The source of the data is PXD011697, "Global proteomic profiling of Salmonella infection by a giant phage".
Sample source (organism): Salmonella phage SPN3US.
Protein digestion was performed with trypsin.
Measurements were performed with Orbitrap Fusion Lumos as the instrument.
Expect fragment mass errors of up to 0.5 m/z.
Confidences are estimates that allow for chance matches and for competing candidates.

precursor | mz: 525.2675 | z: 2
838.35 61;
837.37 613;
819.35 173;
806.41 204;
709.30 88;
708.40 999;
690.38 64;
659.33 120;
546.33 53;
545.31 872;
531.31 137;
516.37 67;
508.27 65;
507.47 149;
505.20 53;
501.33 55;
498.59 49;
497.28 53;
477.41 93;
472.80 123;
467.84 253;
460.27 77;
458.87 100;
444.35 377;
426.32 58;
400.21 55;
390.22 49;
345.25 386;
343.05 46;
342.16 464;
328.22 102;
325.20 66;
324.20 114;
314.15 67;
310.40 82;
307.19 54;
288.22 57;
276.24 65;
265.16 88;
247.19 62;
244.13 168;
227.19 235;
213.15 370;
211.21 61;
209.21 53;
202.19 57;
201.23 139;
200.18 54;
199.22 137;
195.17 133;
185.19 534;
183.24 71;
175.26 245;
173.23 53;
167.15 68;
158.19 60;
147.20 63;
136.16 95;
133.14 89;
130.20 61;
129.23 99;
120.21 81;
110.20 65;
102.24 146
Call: DPEYTVGLR (near certain, 99%)
PTMs: none | Chemical formula: C46H72N12O16 | Calculated monoisotopic mass: 1048.5189 Da | Bond coverage: 8 of 8 | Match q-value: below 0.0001 | Source protein: Uncharacterized protein (SPN3US_0065, G5DEF8) | Organism: Salmonella phage | Observed mass: 1048.520 Da | Order taken from the database: none
Peak annotations: 175.26 y1, 288.22 y2, 345.25 y3, 444.35 y4, 545.31 y5, 708.40 y6, 837.37 y7, 467.84 y8^2, 213.15 b2, 342.16 b3, 505.20 b4, 158.19 y1-NH3, 328.22 y3-NH3, 426.32 y4-H2O, 690.38 y6-H2O, 195.17 b2-H2O, 324.20 b3-H2O, 185.19 a2, 314.15 a3, 516.37 precursor-H2O^2, 136.16 imm Y, 546.33 y5 13C, 709.30 y6 13C, 838.35 y7 13C